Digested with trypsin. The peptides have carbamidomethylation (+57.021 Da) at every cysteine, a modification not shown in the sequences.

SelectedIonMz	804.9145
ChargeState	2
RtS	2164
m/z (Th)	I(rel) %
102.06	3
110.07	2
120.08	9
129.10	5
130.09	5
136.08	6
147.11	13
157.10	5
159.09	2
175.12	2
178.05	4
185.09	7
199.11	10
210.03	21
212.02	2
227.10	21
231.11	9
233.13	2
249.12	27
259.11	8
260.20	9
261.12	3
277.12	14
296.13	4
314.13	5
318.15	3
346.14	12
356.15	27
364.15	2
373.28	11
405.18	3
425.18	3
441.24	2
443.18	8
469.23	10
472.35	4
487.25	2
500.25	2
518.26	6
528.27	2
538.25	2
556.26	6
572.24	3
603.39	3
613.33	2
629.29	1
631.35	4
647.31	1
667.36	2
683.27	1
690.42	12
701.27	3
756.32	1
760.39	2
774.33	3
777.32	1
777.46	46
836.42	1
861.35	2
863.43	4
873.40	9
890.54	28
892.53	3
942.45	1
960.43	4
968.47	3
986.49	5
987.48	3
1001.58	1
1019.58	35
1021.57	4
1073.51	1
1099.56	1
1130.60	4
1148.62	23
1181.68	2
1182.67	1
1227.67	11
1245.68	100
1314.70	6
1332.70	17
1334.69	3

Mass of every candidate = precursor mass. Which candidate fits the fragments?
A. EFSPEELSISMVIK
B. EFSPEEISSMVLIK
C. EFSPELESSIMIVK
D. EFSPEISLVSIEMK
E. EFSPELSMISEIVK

Answer: B, EFSPEEISSMVLIK. Matched b and y ions by option: 11 for A, 14 for B, 10 for C, 7 for D and 7 for E.

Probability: 99%
Assignments: 102.06 [a1] | 120.08 [immonium F] | 129.10 [y1-H2O] | 130.09 [y1-NH3] | 147.11 [y1] | 157.10 [internal-SP-CO] | 185.09 [internal-SP] | 199.11 [internal-PE-CO] | 227.10 [internal-PE] | 249.12 [a2] | 259.11 [b2-H2O] | 260.20 [y2] | 277.12 [b2] | 296.13 [internal-SPE-H2O] | 314.13 [internal-SPE] | 318.15 [internal-SMV] | 346.14 [b3-H2O] | 356.15 [internal-PEE] | 364.15 [b3] | 373.28 [y3] | 405.18 [internal-SSMV] | 443.18 [internal-SPEE] | 469.23 [internal-PEEI] | 472.35 [y4] | 556.26 [internal-PEEIS] | 572.24 [b5-H2O] | 603.39 [y5] | 690.42 [y6] | 701.27 [b6-H2O] | 777.46 [y7] | 890.54 [y8] | 1001.58 [y9-H2O] | 1019.58 [y9] | 1148.62 [y10] | 1227.67 [y11-H2O] | 1245.68 [y11] | 1314.70 [y12-H2O] | 1332.70 [y12]